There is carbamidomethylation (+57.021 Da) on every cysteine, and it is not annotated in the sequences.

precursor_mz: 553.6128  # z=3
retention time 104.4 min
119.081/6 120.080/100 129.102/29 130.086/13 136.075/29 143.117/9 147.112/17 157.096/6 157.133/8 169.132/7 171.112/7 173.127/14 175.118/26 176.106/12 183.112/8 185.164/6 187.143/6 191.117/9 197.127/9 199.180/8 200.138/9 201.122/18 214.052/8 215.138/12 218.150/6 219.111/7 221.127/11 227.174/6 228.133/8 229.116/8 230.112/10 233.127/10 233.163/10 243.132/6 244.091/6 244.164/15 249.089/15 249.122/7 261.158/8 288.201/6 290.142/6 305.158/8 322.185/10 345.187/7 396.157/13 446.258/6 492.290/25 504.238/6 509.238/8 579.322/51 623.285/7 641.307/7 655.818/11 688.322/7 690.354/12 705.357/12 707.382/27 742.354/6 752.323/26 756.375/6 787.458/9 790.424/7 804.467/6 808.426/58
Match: TM(ox)FLNEVTQSGIFR
ID confidence: almost certain, 99%
Runners-up: none found
Elemental formula: C73H115N19O23S
Calculated monoisotopic mass: 1657.8134 Da
Mass error: +1.9 ppm
Intensity explained: 61%
Cleavages seen: 11 of 13
Observed mass: 1657.817 Da
Order taken from the database: T1-M2, G11-I12
Fragment ions:
120.080  Imm-F
808.426  y7
579.322  y5
707.382  y6
752.323  b6
175.118  y1
492.290  y4
201.122  VT internal
249.089  b2
173.127  VT-CO internal
396.157  b3
690.354  y6-NH3
230.112  TQ internal
233.163  FL-CO internal
322.185  y2
200.138  LN-CO internal
143.117  GI-CO internal
261.158  FL internal
509.238  b4
183.112  VT-H2O internal
228.133  LN internal
305.158  y2-NH3
229.116  EV internal
345.187  y6-H2O(2+)
623.285  b5
688.322  b6-CH4SO
790.424  y7-H2O
171.112  GI internal
244.091  NE internal

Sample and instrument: Proteolytic enzyme: trypsin. Precursors were fragmented using HCD; instrument: Q Exactive Plus.